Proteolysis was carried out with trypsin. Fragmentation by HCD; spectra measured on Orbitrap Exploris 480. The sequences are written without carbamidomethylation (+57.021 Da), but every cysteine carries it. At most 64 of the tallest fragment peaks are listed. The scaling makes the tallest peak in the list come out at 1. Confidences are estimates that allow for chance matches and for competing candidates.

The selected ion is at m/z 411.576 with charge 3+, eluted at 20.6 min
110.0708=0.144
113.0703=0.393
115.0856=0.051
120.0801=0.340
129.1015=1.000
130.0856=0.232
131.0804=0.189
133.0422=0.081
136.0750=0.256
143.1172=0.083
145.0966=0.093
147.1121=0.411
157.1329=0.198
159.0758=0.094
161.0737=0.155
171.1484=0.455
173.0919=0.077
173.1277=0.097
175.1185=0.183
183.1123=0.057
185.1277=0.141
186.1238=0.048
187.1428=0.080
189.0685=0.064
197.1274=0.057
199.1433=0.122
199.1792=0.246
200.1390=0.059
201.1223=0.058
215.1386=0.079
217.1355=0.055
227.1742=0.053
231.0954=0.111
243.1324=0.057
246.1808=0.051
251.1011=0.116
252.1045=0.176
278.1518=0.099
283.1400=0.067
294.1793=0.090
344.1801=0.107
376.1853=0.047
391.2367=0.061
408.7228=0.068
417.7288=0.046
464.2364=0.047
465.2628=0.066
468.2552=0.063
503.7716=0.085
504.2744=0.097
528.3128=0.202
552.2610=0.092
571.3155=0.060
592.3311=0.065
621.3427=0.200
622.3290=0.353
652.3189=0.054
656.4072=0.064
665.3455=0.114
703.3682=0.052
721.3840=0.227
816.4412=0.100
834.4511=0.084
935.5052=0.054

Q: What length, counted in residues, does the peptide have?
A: A total of 11 residues.

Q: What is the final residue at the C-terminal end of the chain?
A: Lysine [K].

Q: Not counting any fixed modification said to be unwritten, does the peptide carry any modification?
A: No, nothing to report.

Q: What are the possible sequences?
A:
1) ILATLEKDTTK (99%)

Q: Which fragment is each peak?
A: {"147.1121": "y1+", "464.2364": "y4+", "592.3311": "y5+", "721.3840": "y6+", "834.4511": "y7+", "417.7288": "y7++", "935.5052": "y8+", "468.2552": "y8++", "503.7716": "y9++", "227.1742": "b2+", "129.1015": "y1-H2O+", "130.0856": "y1-NH3+", "703.3682": "y6-H2O+", "816.4412": "y7-H2O+", "408.7228": "y7-H2O++", "199.1792": "a2+", "344.1801": "internal-TLE", "504.2744": "y9++ isotope"}

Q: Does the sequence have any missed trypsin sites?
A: The peptide has 1, after K7.